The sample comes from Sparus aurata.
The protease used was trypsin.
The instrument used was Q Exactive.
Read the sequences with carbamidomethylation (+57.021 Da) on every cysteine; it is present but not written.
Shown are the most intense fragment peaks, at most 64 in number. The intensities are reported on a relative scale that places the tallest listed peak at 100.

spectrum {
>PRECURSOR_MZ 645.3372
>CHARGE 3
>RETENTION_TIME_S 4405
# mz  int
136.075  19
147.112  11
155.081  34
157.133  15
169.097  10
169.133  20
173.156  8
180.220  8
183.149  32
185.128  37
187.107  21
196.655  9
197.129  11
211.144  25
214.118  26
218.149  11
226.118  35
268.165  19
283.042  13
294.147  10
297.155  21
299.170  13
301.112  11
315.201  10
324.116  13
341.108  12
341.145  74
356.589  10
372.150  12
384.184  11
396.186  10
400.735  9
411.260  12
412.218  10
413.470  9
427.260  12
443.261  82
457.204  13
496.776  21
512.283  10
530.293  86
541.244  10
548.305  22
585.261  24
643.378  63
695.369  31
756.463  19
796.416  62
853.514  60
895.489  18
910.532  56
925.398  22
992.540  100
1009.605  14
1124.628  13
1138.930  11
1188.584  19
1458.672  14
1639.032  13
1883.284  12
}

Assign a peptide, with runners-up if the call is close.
{"VNAGDQPGADVGPLISPQAK": "confident, 99%"}

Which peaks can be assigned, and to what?
y5 at 530.29; y4 at 443.26; internal DQP at 341.15; y6 at 643.38; y8 at 853.51; y9 at 910.53; internal PGA at 226.12; b2 at 214.12; b6 at 585.26; b10 at 925.40; internal PQA at 297.16; internal GPL at 268.17; y7 at 756.46; y10 at 1009.61; y11 at 1124.63; b5 at 457.20; y8++ at 427.26; internal PLIS at 411.26; internal AGDQ at 372.15; y1 at 147.11; internal SPQA at 384.18; y2 at 218.15; internal GDQ at 301.11; y5-H2O at 512.28
Apparently also in the isolation window: LANPVTFSNSIK (2+, m/z 645.86): b2 at 185.13; b3 at 299.17; y5 at 548.31; y6 at 695.37; y7 at 796.42; y8 at 895.49; y9 at 992.54